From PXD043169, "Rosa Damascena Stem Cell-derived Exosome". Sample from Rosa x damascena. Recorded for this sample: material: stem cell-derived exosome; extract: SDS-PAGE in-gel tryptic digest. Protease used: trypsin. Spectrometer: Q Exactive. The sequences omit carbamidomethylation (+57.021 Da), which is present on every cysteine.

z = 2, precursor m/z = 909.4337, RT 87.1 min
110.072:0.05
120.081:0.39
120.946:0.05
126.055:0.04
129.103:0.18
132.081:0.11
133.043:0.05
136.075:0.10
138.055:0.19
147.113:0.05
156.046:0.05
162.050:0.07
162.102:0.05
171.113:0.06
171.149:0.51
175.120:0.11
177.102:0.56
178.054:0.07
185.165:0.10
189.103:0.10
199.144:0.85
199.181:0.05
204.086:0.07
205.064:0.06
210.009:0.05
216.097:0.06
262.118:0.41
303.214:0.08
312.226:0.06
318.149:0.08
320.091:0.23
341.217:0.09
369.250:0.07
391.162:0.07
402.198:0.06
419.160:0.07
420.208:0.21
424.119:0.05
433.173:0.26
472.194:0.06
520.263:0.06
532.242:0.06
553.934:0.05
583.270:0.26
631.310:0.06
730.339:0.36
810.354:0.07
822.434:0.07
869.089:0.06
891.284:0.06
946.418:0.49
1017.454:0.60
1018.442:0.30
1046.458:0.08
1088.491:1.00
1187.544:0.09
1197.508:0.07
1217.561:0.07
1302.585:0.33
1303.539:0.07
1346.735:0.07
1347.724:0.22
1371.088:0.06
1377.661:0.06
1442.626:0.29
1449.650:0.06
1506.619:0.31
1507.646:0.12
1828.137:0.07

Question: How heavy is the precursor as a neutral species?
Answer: Result 1816.853 Da; calc: (m/z − 1.00728) × 2.

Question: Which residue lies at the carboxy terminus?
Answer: K = lysine.

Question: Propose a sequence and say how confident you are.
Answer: VVIGM(ox)DVAASEFYGTDK
Conf.: confident

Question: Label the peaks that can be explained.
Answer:
m/z 1088.491: y10
m/z 199.144: b2
m/z 1017.454: y9
m/z 171.149: a2
m/z 946.418: y8
m/z 120.081: immonium F
m/z 730.339: y6
m/z 1302.585: y12
m/z 1506.619: y14
m/z 583.270: y5
m/z 433.173: int. IGM(ox)D
m/z 320.091: int. GM(ox)D
m/z 420.208: y4
m/z 129.103: y1-H2O
m/z 136.075: immonium Y
m/z 1187.544: y11
m/z 318.149: int. IGM(ox)
m/z 419.160: int. GM(ox)DV
m/z 810.354: y15(2+)
m/z 369.250: b4
m/z 402.198: y4-H2O
m/z 631.310: b6
m/z 171.113: int. IG
m/z 205.064: int. GM(ox)
m/z 312.226: b3
m/z 147.113: y1

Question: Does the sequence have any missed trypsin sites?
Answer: It has none.

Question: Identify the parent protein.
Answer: phosphopyruvate hydratase (RchiOBHm_Chr3g0472001, A0A2P6RBH1, Rosa chinensis), residues 245 to 261.

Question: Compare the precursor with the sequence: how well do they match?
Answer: Calculated m/z 909.4349 implies an error of -1.4 ppm.